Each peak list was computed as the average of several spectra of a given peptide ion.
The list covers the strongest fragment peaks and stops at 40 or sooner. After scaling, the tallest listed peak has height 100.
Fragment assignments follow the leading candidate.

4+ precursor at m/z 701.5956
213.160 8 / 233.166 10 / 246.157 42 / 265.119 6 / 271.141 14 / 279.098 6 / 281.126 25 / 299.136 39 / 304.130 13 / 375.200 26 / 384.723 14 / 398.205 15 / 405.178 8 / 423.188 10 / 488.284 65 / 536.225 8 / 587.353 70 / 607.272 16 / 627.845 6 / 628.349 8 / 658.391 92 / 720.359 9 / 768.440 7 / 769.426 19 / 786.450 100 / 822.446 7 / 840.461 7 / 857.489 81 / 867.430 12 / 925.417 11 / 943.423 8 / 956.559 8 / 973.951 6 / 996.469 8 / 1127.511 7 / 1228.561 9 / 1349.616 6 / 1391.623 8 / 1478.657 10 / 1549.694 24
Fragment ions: 246.157 = y2+, 375.200 = y3+, 488.284 = y4+, 587.353 = y5+, 658.391 = y6+, 786.450 = y7+, 857.489 = y8+, 956.559 = y9+, 627.845 = y12++, 423.188 = b4+, 943.423 = b8+, 1349.616 = b11+, 1478.657 = b12+, 1549.694 = b13+, 973.951 = b17++, 768.440 = y7-H2O+, 769.426 = y7-NH3+, 384.723 = y7-H2O++, 840.461 = y8-NH3+, 304.130 = b3-H2O+, 405.178 = b4-H2O+, 925.417 = b8-H2O+, 213.160 = internal-VI, 265.119 = internal-YT, 271.141 = internal-AQA, 279.098 = internal-YD, 281.126 = internal-PSN-H2O, 299.136 = internal-PSN, 398.205 = internal-PSNV, 628.349 = y12++ isotope
Likeliest peptide: ASYTMEFLKYDEAPSNVAQAVIEAR (confidence 99%)
Mods: none; Explained intensity: 89%; Backbone bonds with an ion: 13 of 24; Protein: Elongation factor G (fusA, P0A6M8); Residues the ladder does not order: A1-T4, M5-L8, K9-D11, P14-N16, A24-R25

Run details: Sample: Escherichia coli. How were the ions fragmented? By HCD.